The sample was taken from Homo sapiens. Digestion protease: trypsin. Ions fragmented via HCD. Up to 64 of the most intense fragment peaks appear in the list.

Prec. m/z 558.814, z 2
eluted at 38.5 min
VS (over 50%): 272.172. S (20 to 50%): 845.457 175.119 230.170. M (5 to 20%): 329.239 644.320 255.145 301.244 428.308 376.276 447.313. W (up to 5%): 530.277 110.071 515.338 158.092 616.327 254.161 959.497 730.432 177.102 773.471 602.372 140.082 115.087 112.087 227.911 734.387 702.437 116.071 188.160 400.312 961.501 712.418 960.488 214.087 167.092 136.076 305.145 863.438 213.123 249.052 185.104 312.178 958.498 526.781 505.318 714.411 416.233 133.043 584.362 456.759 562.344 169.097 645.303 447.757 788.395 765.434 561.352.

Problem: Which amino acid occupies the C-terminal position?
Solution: Arginine, symbol R.

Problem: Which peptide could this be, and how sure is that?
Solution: [+229.1629]-VVSSQDPR
Assignment confidence: strong

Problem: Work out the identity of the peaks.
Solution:
- 112.087: immonium R-NH3
- 158.092: y1-NH3
- 175.119: y1
- 230.170: cleaved tag
- 254.161: y2-H2O
- 255.145: y2-NH3
- 272.172: y2
- 301.244: a1
- 329.239: b1
- 400.312: a2
- 428.308: b2
- 515.338: b3
- 584.362: b4-H2O
- 602.372: b4
- 702.437: a5
- 712.418: b5-H2O
- 730.432: b5
- 788.395: y7
- 845.457: b6